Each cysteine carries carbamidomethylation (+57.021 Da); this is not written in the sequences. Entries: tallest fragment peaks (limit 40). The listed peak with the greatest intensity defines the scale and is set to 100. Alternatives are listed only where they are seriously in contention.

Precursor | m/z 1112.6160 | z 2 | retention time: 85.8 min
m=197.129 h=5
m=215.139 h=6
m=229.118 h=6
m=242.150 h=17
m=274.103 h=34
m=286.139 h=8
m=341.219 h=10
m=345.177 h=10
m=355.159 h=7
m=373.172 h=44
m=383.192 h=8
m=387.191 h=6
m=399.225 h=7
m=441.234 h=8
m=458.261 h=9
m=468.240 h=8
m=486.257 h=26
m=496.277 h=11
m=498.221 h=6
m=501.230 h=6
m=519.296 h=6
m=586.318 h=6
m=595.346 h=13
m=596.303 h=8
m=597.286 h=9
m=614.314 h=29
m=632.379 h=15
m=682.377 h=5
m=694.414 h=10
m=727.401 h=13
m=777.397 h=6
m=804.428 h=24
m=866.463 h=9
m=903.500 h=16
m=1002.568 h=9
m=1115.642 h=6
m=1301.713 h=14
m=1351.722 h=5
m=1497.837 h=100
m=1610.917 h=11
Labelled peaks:
| m/z | ion |
|---|---|
| 197.129 | internal PV |
| 229.118 | internal EV |
| 242.150 | internal IQ |
| 274.103 | b(3) |
| 286.139 | internal GEV |
| 341.219 | internal VIQ |
| 345.177 | a(4) |
| 355.159 | b(4)-H2O |
| 373.172 | b(4) |
| 383.192 | internal PVGE |
| 399.225 | internal GEVI |
| 458.261 | a(5) |
| 468.240 | b(5)-H2O |
| 486.257 | b(5) |
| 496.277 | internal PVGEI |
| 519.296 | y(4) |
| 586.318 | a(6) |
| 595.346 | internal PVGEIV |
| 596.303 | b(6)-H2O |
| 597.286 | b(6)-NH3 |
| 614.314 | b(6) |
| 632.379 | y(5) |
| 727.401 | b(7) |
| 804.428 | y(7) |
| 903.500 | y(8) |
| 1002.568 | y(9) |
| 1115.642 | y(10) |
| 1301.713 | y(12) |
| 1497.837 | y(14) |
| 1610.917 | y(15) |
Interpretation: SGEVIQIPVGEIVVGDICLVK
Confidence: confident, 99%
Modifications: only the fixed ones | Chemical formula: C99H170N24O31S | Error: -0.5 ppm | Share of listed intensity explained: 88% | Bond coverage: 12 of 20 | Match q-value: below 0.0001 | Organism: Dreissena polymorpha | Precursor neutral mass: 2223.217 Da | Order not shown by the fragments: S1-E3, P8-V9, G10-E11, G15-D16, C18-K21

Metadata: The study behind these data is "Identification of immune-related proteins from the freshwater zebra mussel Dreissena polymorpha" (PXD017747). Species sampled: Dreissena polymorpha. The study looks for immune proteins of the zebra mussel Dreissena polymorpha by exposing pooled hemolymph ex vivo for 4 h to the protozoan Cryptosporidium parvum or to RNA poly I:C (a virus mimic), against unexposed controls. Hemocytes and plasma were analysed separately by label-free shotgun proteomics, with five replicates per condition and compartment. Cleavage enzyme: trypsin. The instrument was Q Exactive HF.